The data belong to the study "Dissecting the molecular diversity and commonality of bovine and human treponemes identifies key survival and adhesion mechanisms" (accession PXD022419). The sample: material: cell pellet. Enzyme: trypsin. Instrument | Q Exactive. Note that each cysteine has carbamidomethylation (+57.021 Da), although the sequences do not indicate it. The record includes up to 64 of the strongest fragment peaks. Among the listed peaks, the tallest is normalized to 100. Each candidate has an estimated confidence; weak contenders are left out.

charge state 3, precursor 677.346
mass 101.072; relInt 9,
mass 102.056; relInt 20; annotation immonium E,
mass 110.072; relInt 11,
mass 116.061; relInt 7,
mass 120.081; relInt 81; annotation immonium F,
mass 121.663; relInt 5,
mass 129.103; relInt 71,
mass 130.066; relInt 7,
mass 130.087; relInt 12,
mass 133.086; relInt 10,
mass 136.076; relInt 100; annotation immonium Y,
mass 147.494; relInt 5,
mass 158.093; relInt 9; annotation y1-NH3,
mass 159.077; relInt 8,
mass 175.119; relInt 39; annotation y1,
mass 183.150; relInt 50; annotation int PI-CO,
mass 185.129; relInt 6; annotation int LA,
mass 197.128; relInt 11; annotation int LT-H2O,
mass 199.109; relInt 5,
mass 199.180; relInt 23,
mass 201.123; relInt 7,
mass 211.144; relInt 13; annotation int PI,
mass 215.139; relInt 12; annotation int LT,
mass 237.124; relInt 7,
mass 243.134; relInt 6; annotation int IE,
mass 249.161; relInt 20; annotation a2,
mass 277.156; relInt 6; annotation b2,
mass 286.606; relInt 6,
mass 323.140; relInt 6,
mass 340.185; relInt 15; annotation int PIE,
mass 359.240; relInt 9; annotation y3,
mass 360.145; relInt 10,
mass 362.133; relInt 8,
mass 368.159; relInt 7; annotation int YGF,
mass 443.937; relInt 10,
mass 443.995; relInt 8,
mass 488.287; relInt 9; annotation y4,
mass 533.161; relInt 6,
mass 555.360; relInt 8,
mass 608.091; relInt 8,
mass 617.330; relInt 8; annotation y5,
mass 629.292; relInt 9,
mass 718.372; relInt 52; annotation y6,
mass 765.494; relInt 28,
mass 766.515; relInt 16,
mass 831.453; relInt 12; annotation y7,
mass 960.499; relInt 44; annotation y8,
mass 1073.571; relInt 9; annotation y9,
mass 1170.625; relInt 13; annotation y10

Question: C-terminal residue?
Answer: Residue: arginine (R).

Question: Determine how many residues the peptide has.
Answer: Residues: 17.

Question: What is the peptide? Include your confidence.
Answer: LYDTYGFPIELTEELAR, probability 99%